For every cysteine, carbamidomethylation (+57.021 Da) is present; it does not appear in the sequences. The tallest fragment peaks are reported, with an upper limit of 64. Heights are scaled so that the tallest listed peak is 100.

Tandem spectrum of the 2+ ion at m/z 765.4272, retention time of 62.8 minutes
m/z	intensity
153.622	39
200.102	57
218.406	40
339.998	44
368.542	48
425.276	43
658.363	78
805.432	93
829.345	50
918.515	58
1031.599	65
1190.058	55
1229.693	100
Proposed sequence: AQTPTLLFPFAAPR [90%]
Elemental formula: C73H112N18O18
Calculated mass: 1528.8402 Da
Intensity explained: 64%
Bonds covered: 6 of 13
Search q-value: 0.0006
Protein match: Fatty acid synthase (MSMEI_4637, I7GCU8)
Position in protein: 2231-2244
Organism: Mycolicibacterium smegmatis
Peptide ends: one end was not made by the enzyme
Residues whose order the peaks leave open: A1-Q2, P4-T5, P9-R14
Fragment annotation: 200.102: b2; 425.276: internal-PTLL; 658.363: y6; 805.432: y7; 918.515: y8; 1031.599: y9; 1229.693: y11

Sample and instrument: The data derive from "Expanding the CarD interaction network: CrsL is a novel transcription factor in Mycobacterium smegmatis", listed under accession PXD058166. Sample species: Mycolicibacterium smegmatis. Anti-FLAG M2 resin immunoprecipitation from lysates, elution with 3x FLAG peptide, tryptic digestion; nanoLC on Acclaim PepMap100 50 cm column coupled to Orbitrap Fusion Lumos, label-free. Recorded for this sample: material: cells; genotype: ApeB-FLAG; treatment: anhydrotetracycline induction; dose: 10 ng/mL anhydrotetracycline; time: exponential phase (6 h); medium: Middlebrook 7H9 with 0.2% glycerol and 0.05% Tween 80; extract: anti-FLAG immunoprecipitation eluate. Cleavage enzyme: trypsin. Recorded with HCD fragmentation (instrument: Orbitrap Fusion Lumos).